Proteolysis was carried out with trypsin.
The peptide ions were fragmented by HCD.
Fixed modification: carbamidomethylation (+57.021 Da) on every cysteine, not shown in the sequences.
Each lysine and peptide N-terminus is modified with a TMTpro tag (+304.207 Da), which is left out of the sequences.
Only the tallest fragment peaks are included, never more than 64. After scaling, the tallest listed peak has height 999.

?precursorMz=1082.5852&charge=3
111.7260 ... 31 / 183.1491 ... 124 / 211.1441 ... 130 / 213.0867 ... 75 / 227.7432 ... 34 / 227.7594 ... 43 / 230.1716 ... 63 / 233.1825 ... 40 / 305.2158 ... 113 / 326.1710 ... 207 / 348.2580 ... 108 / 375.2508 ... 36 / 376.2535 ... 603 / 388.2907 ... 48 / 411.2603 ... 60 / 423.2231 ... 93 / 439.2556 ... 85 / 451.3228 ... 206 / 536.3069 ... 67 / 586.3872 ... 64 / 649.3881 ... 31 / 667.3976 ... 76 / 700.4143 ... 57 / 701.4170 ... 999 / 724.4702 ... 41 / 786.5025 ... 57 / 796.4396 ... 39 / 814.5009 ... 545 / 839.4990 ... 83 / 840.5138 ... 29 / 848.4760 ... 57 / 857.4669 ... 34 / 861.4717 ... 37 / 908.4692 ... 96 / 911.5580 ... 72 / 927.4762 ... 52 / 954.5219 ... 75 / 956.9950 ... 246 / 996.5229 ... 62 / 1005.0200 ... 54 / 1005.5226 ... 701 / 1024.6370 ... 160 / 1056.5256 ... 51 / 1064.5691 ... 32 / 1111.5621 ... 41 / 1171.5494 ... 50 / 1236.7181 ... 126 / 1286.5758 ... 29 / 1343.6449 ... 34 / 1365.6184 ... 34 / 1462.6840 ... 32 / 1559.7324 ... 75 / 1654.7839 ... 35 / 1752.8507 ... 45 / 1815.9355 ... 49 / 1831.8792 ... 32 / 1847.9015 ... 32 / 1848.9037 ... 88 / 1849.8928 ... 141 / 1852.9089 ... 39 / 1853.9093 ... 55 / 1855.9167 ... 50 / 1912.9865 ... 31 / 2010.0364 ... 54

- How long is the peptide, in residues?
  It contains 21 residues.

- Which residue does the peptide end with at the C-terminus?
  The residue is lysine (K).

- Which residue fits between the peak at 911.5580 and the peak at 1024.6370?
  Delta = 113.0790; match: leucine or isoleucine (L/I) (residue mass 113.0841).

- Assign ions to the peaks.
  451.3228 -> y1 +K; 667.3976 -> y3 +TD; 796.4396 -> y4 +E; 927.4762 -> y5 +M; 1056.5256 -> y6 +E; 1171.5494 -> y7 +D; 1286.5758 -> y8 +D; 1815.9355 -> y10 +PK; 908.4692 -> y10++; 1912.9865 -> y11 +P; 956.9950 -> y11++; 2010.0364 -> y12 +P; 1005.5226 -> y12++; 1111.5621 -> y14++ +PD; 376.2535 -> b1 +A; 586.3872 -> b3 +PL; 701.4170 -> b4 +D; 814.5009 -> b5 +I; 911.5580 -> b6 +P; 1024.6370 -> b7 +I; 1236.7181 -> b9 +PD; 649.3881 -> y3-H2O; 996.5229 -> y12-H2O++; 348.2580 -> a1; 786.5025 -> a5; 183.1491 -> internal PL-CO; 211.1441 -> internal PL; 213.0867 -> internal PD; 326.1710 -> internal PLD; 423.2231 -> internal PIPD; 439.2556 -> internal PLDI; 536.3069 -> internal PLDIP; 724.4702 -> internal PPPK; 839.4990 -> internal PPPKD; 857.4669 -> internal PPKDD; 954.5219 -> internal PPPKDD; 305.2158 -> intact tag

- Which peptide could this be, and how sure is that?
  {"APLDIPIPDPPPKDDEMETDK": "near certain"}